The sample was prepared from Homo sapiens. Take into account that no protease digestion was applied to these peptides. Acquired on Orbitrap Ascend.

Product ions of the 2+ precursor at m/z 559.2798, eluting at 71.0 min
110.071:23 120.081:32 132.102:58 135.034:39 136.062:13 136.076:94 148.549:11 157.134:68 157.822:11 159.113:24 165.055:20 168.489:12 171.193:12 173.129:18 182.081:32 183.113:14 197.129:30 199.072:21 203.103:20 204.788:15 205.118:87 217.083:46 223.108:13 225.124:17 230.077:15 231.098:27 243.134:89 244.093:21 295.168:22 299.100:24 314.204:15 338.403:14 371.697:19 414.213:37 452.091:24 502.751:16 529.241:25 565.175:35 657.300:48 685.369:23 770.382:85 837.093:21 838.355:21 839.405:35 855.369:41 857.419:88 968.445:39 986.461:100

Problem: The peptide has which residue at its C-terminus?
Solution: Leucine or isoleucine (L/I).

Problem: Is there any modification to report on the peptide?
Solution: Nope.

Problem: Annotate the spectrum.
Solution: 132.10 (y1 +L), 414.21 (b3 +YLH), 529.24 (b4 +D), 657.30 (b5 +Q), 770.38 (b6 +L), 857.42 (b7 +S), 986.46 (b8 +E), 243.13 (y2-H2O), 839.41 (b7-H2O), 968.45 (b8-H2O), 199.07 (internal SE-H2O), 217.08 (internal SE), 244.09 (internal DQ), 110.07 (imm H), 136.08 (imm Y)

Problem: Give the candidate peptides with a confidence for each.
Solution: YLHDQLSEL
Assignment confidence: very high, 99%

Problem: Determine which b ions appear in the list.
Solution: b3, b4, b5, b6, b7 and b8.

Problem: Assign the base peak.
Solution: The m/z 986.461 peak is b8, meaning the first 8 residues (YLHDQLSE), charge 1+.

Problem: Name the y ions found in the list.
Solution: y1.